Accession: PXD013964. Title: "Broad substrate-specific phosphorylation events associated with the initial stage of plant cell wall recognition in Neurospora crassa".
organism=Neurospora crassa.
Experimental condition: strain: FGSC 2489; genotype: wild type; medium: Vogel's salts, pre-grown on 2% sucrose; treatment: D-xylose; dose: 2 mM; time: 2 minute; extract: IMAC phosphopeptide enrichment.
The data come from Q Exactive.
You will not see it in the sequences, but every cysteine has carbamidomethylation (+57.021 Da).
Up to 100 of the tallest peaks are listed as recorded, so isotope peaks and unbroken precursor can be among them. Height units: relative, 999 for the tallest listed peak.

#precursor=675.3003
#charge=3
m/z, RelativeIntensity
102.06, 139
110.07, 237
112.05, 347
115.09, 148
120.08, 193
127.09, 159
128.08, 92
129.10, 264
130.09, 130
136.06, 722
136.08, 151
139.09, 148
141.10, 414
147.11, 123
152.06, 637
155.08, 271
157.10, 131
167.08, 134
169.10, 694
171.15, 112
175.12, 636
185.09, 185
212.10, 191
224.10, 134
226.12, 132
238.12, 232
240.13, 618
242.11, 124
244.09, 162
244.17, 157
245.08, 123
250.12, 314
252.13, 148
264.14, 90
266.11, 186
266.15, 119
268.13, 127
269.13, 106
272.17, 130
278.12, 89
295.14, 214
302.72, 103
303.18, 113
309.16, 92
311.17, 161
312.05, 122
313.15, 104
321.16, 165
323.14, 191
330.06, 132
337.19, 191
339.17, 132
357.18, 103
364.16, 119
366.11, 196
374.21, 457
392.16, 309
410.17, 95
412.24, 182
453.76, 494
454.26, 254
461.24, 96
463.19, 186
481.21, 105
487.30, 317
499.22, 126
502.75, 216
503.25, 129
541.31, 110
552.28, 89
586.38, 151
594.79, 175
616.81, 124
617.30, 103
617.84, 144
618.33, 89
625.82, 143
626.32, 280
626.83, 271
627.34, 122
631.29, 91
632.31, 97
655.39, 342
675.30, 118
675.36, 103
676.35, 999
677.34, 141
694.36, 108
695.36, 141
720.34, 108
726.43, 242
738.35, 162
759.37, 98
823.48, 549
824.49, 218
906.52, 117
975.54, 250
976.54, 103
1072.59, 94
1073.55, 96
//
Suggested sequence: EGPGSAPAAPST[Phospho]PAS[Phospho]VIAQR
Assignment confidence: moderate, 75%
Other possibilities: EGPGSAPAAPS[Phospho]TPAS[Phospho]VIAQR - very weak, 20%
Positional isomers that this scan does not fully resolve.
Fragment assignments for the leading candidate:
102.06: a1
175.12: y1
212.10: internal GPG
224.10: internal PGS-H2O
240.13: internal APA
242.11: internal PGS
266.11: b3-H2O
303.18: y2
311.17: internal APAA
313.15: internal PGSA
323.14: b4-H2O
337.19: internal PAAP
357.18: y3-NH3
366.11: internal PST[Phospho]
374.21: y3
410.17: b5-H2O
412.24: y8-H3PO4²⁺
461.24: y8²⁺
481.21: b6-H2O
487.30: y4
499.22: b6
502.75: y9-H3PO4²⁺
503.25: y9-H3PO4²⁺ isotope
586.38: y5
594.79: y11-H3PO4²⁺
655.39: y6-H3PO4
675.30: prec³⁺
720.34: b9-H2O
726.43: y7-H3PO4
738.35: b9
823.48: y8-H3PO4
824.49: y8-H3PO4 isotope